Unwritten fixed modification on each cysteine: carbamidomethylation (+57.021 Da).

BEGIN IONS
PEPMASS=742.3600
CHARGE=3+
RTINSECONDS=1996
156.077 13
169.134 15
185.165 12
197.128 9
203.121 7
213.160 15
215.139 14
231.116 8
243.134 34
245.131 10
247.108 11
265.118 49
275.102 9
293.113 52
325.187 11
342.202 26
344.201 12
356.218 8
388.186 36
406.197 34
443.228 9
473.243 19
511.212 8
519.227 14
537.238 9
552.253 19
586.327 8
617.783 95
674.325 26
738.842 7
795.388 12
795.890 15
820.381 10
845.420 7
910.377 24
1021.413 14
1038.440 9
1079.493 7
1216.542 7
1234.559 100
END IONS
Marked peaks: y1 +H = 156.077, y5 = 552.253, y8 +GWD = 910.377, y9 +Q = 1038.440, y11 +PV = 1234.559, y11++ = 617.783, y12++ +I = 674.325, y13++ +E = 738.842, y14++ +I = 795.388, b2 +EY = 293.113, b3 +L = 406.197, b4 +M = 537.238, y9-NH3 = 1021.413, y9-NH3++ = 511.212, y11-H2O = 1216.542, b2-H2O = 275.102, b3-H2O = 388.186, b4-H2O = 519.227, a2 = 265.118, PV-CO internal = 169.134, VI-CO internal = 185.165, PV internal = 197.128, MV-CO internal = 203.121, VI internal = 213.160, IE-CO internal = 215.139, MV internal = 231.116, IE internal = 243.134, LM internal = 245.131, PVQ internal = 325.187, VIE internal = 342.202, LMV internal = 344.201, IEI internal = 356.218, MVIE internal = 473.243, y14++ isotope = 795.890
Top hit: EYLMVIEIPVQGWDHGTTH
Match confidence: firm, 99%
Alternatives: nothing close
Chemical formula: C101H149N25O30S
Calculated monoisotopic mass: 2224.0623 Da
Mass error: -1.8 ppm
Neutral mass: 2224.058 Da

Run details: Species sampled: Homo sapiens. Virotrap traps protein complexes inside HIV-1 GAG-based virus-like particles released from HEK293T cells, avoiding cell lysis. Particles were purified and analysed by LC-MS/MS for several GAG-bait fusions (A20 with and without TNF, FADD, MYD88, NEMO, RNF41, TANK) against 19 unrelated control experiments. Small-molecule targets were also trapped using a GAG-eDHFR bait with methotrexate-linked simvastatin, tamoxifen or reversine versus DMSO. Sample conditions: strain: HEK293T; material: virus-like particles; genotype: GAG-A20 (TNFAIP3) bait. Fragmentation = HCD.